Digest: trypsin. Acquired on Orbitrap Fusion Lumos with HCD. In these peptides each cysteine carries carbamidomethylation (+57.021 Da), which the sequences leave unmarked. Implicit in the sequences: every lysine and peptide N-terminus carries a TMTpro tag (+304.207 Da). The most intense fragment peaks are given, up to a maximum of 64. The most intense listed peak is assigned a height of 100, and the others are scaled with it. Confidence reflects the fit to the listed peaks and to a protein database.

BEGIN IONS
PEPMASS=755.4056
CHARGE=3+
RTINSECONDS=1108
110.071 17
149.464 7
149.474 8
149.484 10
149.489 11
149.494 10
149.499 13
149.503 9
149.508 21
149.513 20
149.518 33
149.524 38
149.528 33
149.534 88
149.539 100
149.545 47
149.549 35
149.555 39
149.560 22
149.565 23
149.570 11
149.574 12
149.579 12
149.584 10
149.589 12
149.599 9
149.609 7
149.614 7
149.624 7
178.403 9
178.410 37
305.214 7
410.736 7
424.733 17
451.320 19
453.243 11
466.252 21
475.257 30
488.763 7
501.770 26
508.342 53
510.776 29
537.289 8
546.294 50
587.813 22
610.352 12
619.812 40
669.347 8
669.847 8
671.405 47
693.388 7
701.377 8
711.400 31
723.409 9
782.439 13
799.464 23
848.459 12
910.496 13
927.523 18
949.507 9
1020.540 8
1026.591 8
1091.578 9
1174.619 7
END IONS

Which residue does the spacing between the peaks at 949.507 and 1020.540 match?
The step is 71.033; alanine (A) has residue mass 71.037 and matches it.

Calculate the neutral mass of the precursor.
Subtract 1.00728 from the m/z and multiply the result by 3: 2263.195 Da.

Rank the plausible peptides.
* SFATHTAAM[Oxidation]VQQYGK - 0.99

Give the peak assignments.
immonium H	110.071
tag ion	305.214
b5++	424.733
y1	451.320
b6-H2O++	466.252
b6++	475.257
b7-H2O++	501.770
y2	508.342
b7++	510.776
b8-H2O++	537.289
b8++	546.294
b3	610.352
b9++	619.812
b10++	669.347
b10++ iso1	669.847
y3	671.405
b4-H2O	693.388
b4	711.400
y4-NH3	782.439
y4	799.464
b5	848.459
y5-NH3	910.496
y5	927.523
b6	949.507
b7	1020.540
y6	1026.591
b8	1091.578
b9-CH4SO	1174.619

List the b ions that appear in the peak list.
b3, b4, b5, b6, b7, b8, b9 and b10.

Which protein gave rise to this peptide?
Nuclear receptor coactivator 7 (NCOA7, Q8NI08), residues 670 to 684.

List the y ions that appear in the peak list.
y1, y2, y3, y4, y5 and y6.

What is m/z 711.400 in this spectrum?
m/z 711.400 = b4; the first 4 residues (SFAT), charge 1+.